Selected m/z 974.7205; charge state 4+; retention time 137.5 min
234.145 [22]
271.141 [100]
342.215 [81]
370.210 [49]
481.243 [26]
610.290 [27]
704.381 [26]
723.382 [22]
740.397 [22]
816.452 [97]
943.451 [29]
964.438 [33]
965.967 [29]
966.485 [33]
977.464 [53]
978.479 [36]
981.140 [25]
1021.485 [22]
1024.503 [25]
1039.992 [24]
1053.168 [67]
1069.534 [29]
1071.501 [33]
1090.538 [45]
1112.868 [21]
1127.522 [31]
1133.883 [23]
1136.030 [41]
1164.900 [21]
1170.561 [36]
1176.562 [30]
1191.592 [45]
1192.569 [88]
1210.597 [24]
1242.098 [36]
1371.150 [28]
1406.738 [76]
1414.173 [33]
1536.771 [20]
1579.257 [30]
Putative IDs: {"VGNVQELSELSEQVLETLHDAM(ox)HETLC(cm)PGVTDISK": "probable"}
Modifications: oxidation on M22 and carboxymethylation on C27 | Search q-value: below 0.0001 | Order not shown by the fragments: V1-N3, Q5-L7, S8-L10, S11-Q13, T17-L18, H19-E24, P28-I33, S34-K35
Peak labels: y2 = 234.145 | y8 = 816.452 | y9 = 977.464 | y10 = 1090.538 | y11 = 1191.592 | y17^2 = 964.438 | y19^2 = 1071.501 | y20^2 = 1136.030 | y21^2 = 1192.569 | y22^2 = 1242.098 | y25^2 = 1414.173 | b3 = 271.141 | b4 = 370.210 | b7 = 740.397 | b10 = 1069.534 | y20-17^2 = 1127.522 | b5-17 = 481.243 | b6-17 = 610.290 | a4 = 342.215

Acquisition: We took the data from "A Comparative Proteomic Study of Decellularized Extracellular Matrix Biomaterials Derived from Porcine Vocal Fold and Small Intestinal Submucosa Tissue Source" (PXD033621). Sample source (organism): Sus scrofa. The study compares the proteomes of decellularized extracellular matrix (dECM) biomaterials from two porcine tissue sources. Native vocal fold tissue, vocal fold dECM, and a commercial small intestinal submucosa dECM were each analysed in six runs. The sample: material: vocal fold; treatment: decellularized. Digested with trypsin. Spectrometer: Orbitrap Fusion.